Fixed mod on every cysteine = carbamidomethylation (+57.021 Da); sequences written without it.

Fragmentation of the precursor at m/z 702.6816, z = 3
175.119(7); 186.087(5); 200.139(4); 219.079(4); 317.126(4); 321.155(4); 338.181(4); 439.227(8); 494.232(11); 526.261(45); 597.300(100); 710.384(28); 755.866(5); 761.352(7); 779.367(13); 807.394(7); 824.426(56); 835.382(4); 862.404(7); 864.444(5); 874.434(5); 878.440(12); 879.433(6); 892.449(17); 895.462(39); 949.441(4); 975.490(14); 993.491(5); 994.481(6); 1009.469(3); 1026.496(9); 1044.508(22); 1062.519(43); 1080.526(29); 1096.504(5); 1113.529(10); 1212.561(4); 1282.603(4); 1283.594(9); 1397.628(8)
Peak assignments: {"y1": 175.119, "y2": 338.181, "y3": 439.227, "y4": 526.261, "y5": 597.300, "y6": 710.384, "y7": 824.426, "y8": 895.462, "y9": 1026.496, "y10": 1113.529, "b5": 494.232, "b8": 779.367, "b9": 892.449, "b10": 993.491, "b11": 1080.526, "b13": 1282.603, "y2-NH3": 321.155, "y7-NH3": 807.394, "y8-NH3": 878.440, "y9-NH3": 1009.469, "y10-NH3": 1096.504, "b8-H2O": 761.352, "b9-H2O": 874.434, "b10-H2O": 975.490, "b11-H2O": 1062.519, "int. AN": 186.087, "int. SM": 219.079, "int. MAN": 317.126}
Top candidate: LGADHPSTLTSMANLASTYR
P(correct): 99%
Next best: none found
Elemental formula: C89H144N26O31S; Monoisotopic mass: 2105.0212 Da; Explained intensity: 86%; Bond coverage: 13 of 19; Residues the ladder does not order: L1-H5, P6-T8

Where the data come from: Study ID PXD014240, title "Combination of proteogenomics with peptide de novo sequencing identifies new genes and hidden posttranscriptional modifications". Source organism: Sordaria macrospora. Conditions of this sample: strain: R19027 (wild type); genotype: wild type; genome: PRJNA391581; material: mycelium; time: 7 days; medium: BMM liquid medium; method: trypsin digestion, pH 8. For digestion, trypsin was used.